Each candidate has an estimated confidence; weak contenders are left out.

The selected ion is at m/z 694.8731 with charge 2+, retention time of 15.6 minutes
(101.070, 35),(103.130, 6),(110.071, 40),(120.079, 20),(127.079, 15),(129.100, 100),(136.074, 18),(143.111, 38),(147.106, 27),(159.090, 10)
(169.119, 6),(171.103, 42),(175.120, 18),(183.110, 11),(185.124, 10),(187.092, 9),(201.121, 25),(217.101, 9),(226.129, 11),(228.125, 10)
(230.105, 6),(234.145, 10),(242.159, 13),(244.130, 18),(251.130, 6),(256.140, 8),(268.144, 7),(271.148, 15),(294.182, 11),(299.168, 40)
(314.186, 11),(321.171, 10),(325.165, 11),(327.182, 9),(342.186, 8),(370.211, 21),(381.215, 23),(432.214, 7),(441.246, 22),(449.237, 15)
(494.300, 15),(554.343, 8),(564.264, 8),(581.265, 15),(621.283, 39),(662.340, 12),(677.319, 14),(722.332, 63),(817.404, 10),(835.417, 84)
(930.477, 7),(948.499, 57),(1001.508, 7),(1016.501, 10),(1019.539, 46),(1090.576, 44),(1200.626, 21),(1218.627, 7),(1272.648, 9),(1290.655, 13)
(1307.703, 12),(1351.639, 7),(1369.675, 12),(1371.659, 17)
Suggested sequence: AVQAAILTGDQSSK (0.99)
Mods: none
Calculated monoisotopic mass: 1387.7307 Da
Explained intensity: 42%
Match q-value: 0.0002
Ion assignments: 101.070 (immonium Q) | 234.145 (y2) | 299.168 (b3) | 370.211 (b4) | 432.214 (y4-NH3) | 441.246 (b5) | 449.237 (y4) | 564.264 (y5) | 621.283 (y6) | 722.332 (y7) | 817.404 (y8-H2O) | 835.417 (y8) | 930.477 (y9-H2O) | 948.499 (y9) | 1019.539 (y10) | 1090.576 (y11) | 1200.626 (y12-H2O) | 1218.627 (y12)

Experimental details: The digesting enzyme was trypsin.